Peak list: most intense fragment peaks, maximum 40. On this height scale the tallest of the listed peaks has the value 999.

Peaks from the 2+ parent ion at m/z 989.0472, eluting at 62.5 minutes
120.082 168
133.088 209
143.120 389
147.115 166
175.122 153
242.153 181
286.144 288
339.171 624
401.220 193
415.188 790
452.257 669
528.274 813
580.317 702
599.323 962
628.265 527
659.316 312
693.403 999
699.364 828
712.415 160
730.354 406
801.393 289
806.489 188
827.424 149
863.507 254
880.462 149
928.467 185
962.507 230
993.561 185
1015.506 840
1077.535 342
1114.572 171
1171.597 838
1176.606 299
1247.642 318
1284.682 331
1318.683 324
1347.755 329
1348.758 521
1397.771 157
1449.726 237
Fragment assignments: 175.12 = y1+; 242.15 = internal-LQ; 339.17 = b3+; 452.26 = b4+; 580.32 = b5+; 693.40 = b6+; 699.36 = y6+; 806.49 = b7+; 827.42 = y7+; 863.51 = b8+; 928.47 = y8+; 1015.51 = y9+; 1114.57 = y10+; 1171.60 = y11+; 1284.68 = y12+; 1397.77 = y13+
Top hit: [Gln->pyro-Glu]-QQVLQLLGVSTQPNQANR
Posterior probability: 99%
Could also be: none in contention
Modifications: cyclisation to pyroglutamate on the N-terminus
Elemental formula: C84H141N27O28
Precursor error: +18.2 ppm
Explained intensity: 46%
Backbone bonds with an ion: 11 of 17
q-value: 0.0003

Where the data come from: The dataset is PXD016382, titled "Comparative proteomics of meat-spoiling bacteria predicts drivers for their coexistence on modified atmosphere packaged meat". The sample: material: bacterial cells; medium: meat simulation medium; time: exponential growth phase. Enzyme: trypsin. Acquisition: HCD on Q Exactive HF-X.